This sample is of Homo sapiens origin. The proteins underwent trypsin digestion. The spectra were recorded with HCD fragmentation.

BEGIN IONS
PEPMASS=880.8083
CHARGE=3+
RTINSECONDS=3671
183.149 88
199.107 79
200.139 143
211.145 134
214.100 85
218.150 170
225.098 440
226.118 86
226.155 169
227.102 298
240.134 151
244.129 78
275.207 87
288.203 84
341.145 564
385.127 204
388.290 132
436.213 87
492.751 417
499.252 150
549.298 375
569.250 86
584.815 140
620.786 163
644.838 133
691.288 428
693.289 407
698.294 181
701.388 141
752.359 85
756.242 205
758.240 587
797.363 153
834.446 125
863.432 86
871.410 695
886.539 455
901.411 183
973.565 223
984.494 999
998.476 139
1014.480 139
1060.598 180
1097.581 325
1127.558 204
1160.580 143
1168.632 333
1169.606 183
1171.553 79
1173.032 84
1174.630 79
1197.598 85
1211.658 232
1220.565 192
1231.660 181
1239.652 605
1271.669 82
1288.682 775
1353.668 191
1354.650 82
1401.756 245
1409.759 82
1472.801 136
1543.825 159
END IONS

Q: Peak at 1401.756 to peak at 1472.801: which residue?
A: A gap of 71.045 fits alanine (A), residue mass 71.037.

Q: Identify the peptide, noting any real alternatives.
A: MRYVASYLLAALGGNSSPSAKDIKK [very strong]

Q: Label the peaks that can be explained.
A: int AK (200.139); int KD (244.129); y2 (275.207); y3 (388.290); b7^2 (436.213); b8^2 (492.751); int PSAKD (499.252); b9^2 (549.298); b10^2 (584.815); y13^2 (644.838); y14^2 (701.388); b7 (871.410); y8 (886.539); y9 (973.565); b8 (984.494); y10 (1060.598); b9 (1097.581); y11 (1174.630); a11 (1211.658); y12 (1231.660); b11 (1239.652); y13-17 (1271.669); y13 (1288.682); y14 (1401.756); b13 (1409.759); y15 (1472.801); y16 (1543.825)

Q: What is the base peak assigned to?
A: Identity of m/z 984.494: b8 - the first 8 residues (MRYVASYL), charge 1+.

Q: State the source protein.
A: Large ribosomal subunit protein P2 (RPLP2, P05387), residues 1 to 25.

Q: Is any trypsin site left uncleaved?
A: After R2, K21 and K24; 3 in total.

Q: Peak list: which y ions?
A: y2, y3, y8, y9, y10, y11, y12, y13, y14, y15 and y16.